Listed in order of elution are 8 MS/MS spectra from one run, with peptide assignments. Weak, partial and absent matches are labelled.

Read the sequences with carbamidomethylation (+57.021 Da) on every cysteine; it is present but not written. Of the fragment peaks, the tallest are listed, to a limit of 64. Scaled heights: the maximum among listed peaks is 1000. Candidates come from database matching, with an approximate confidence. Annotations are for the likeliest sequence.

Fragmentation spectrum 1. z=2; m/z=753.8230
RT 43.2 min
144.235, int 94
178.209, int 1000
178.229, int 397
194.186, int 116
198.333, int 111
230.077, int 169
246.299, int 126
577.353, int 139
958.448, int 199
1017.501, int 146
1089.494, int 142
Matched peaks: b2 (230.08); y7 (958.45); y8 (1089.49)
Leading candidate: DNSTMGYMM(+15.99)AK(+114.04)K
Assignment confidence: toss-up
Alternative assignments: DNSTMGYM(+15.99)MAK(+114.04)K (toss-up)
Positional isomers that this scan does not fully resolve.
Measured neutral mass: 1505.631 Da

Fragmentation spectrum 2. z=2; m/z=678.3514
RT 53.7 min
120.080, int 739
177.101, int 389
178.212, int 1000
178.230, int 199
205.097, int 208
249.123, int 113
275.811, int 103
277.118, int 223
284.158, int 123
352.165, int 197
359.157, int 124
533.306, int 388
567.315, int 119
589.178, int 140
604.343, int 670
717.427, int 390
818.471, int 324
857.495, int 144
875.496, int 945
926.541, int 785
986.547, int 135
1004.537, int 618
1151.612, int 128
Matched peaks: immonium F (120.08); a2 (177.10); b2 (205.10); FE-CO internal (249.12); FE internal (277.12); b3 (352.17); y4 (533.31); y5 (604.34); y6 (717.43); y7 (818.47); y8-H2O (857.50); y8 (875.50); y9 (1004.54); y10 (1151.61)
Leading candidate: GFFEGTIASK(+114.04)GK
Assignment confidence: very likely
Alternative assignments: GFFEGTIASKGK(+114.04) (long shot)
Positional isomers that this scan does not fully resolve.
Theoretical neutral mass: 1354.6881 Da; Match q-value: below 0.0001; Species: Homo sapiens; Measured neutral mass: 1354.688 Da

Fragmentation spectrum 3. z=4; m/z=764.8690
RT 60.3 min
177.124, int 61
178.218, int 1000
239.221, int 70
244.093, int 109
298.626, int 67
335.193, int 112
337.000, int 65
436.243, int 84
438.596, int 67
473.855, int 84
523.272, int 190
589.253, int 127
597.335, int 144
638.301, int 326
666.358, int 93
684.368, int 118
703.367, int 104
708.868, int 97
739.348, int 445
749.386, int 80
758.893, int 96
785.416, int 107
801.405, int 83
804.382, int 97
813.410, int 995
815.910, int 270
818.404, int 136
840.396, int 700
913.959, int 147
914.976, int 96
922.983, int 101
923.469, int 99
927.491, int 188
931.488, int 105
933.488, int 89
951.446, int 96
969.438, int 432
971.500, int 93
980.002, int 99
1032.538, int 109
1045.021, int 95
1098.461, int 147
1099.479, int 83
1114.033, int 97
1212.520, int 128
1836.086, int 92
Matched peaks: NE internal (244.09); y3 (335.19); y4 (436.24); y5 (523.27); b5 (597.34); y6 (638.30); b6-H2O (666.36); b6 (684.37); b11²⁺ (708.87); y7 (739.35); b12-H2O²⁺ (749.39); a7 (785.42); b7 (813.41); b13²⁺ (815.91); PK(+114.04)TYVD internal (818.40); y8 (840.40); b15-H2O²⁺ (913.96); b15²⁺ (922.98); y9 (969.44); b16²⁺ (980.00); y19-NH3²⁺ (1114.03); y11 (1212.52)
Leading candidate: RPETISEPK(+114.04)TYVDLTNEETTDSTTSK
Assignment confidence: near certain
Theoretical neutral mass: 3055.4469 Da; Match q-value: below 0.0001; Species: Homo sapiens; Measured neutral mass: 3055.447 Da

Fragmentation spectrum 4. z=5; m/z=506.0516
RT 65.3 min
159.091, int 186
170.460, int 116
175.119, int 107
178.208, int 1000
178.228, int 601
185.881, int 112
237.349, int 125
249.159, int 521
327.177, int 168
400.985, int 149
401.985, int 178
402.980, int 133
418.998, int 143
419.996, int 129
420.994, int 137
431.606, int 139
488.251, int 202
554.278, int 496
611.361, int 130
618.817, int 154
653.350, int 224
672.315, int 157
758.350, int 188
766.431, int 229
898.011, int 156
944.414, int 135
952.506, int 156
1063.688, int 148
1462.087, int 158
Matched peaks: immonium W (159.09); y1 (175.12); a2 (249.16); y5²⁺ (327.18); y4 (554.28); y5 (653.35); y6 (766.43); y7 (952.51)
Leading candidate: YIGTGHADTTK(+114.04)WEWLVNQHR
Assignment confidence: very likely
Theoretical neutral mass: 2525.2200 Da; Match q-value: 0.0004; Species: Homo sapiens; Measured neutral mass: 2525.222 Da

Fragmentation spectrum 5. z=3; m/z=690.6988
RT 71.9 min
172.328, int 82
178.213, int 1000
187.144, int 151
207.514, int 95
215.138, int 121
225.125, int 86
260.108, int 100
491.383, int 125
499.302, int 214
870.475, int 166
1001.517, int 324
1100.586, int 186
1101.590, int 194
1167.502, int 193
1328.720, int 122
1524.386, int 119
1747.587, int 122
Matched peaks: b2-NH3 (225.13); MGA internal (260.11); y4 (499.30); y6 (870.48); y7 (1001.52); y8 (1100.59); y8 13C (1101.59)
Leading candidate: LQEQLMGAVVMEK(+114.04)PNIR
Assignment confidence: very likely
Theoretical neutral mass: 2069.0762 Da; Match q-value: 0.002; Species: Homo sapiens; Measured neutral mass: 2069.075 Da

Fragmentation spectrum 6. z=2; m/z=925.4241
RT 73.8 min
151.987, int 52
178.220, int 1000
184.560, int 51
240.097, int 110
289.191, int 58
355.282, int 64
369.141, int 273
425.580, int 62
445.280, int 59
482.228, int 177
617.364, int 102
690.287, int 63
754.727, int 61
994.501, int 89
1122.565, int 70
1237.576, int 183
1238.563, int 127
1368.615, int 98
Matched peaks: b2 (240.10); b3 (369.14); b4 (482.23); y4 (617.36); y8 (1122.57); y9 (1237.58); y10 (1368.62)
Leading candidate: (-17.03)-QQELMDENFDLSK(+114.04)R
Assignment confidence: very likely
Theoretical neutral mass: 1848.8312 Da; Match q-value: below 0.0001; Species: Homo sapiens; Measured neutral mass: 1848.834 Da

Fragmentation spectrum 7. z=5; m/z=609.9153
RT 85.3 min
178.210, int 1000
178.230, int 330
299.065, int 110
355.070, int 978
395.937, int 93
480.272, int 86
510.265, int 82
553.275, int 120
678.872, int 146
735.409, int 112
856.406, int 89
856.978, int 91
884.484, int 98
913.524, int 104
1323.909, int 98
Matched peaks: b4-NH3 (553.28); y12²⁺ (678.87); y13²⁺ (735.41); y15²⁺ (856.98); y16²⁺ (913.52)
Leading candidate: QQAK(+114.04)FDECVLDKLGWVRPDLGELSK
Assignment confidence: toss-up
Alternative assignments: QQAKFDECVLDK(+114.04)LGWVRPDLGELSK (long shot)
Positional isomers that this scan does not fully resolve.
Measured neutral mass: 3044.540 Da

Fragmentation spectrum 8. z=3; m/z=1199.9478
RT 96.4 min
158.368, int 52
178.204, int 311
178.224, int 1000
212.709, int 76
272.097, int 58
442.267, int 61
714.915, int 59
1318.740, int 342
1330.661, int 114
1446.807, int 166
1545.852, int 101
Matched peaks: b4 (442.27); y11-H2O²⁺ (714.92); y10 (1318.74); y22²⁺ (1330.66); y11 (1446.81); y12 (1545.85)
Leading candidate: LVQTYSVFPNQDEMSDVVVQPYNSLLTLK(+114.04)R
Assignment confidence: toss-up
Measured neutral mass: 3596.822 Da

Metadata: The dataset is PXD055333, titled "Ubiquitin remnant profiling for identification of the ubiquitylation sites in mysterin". Organism of origin: Homo sapiens. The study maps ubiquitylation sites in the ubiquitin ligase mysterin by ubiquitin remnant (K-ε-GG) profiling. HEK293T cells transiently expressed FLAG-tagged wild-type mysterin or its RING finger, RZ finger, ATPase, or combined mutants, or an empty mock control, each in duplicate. Recorded for this sample: strain: HEK293T; material: cells; genotype: mysterin ATPase mutant (K2426A/K2775A) overexpression; extract: K-ε-GG ubiquitin remnant peptide enrichment. The sample was digested using trypsin. MS/MS on Orbitrap Fusion Lumos, fragmentation by HCD.